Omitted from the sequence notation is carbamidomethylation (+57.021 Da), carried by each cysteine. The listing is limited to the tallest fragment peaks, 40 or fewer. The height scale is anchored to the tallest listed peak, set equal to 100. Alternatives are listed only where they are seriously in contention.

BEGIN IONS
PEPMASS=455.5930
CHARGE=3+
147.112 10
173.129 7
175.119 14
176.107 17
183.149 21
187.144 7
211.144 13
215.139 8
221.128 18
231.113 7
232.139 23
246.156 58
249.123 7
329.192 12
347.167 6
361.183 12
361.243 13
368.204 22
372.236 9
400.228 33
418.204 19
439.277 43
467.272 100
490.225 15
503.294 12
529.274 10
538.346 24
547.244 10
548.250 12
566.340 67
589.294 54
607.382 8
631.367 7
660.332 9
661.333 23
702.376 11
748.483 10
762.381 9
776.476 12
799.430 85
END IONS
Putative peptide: RPNVVPIVEDAR (prob. 99%)
Theoretical neutral mass: 1363.7572 Da; Precursor mass error: -0.0 ppm; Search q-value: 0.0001; Organism: Caenorhabditis elegans; Observed mass: 1363.757 Da; Stretches of unproven order: R1-N3
Peak annotations: 175.119 y1, 246.156 y2, 361.183 y3, 490.225 y4, 589.294 y5, 702.376 y6, 799.430 y7, 368.204 b3, 467.272 b4, 566.340 b5, 776.476 b7, 439.277 a4, 538.346 a5, 748.483 a7, 183.149 PI-CO internal, 211.144 PI internal

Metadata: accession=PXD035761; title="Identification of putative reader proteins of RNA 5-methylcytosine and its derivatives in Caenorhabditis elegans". The biological material was derived from Caenorhabditis elegans. The sample: material: whole worm lysate, RNA bait pulldown; time: gravid adult; medium: NGM plates with E. coli HB101. Proteolysis was carried out with trypsin. Acquired on Q Exactive. Charge deconvolution was applied to those fragments whose charge was readable.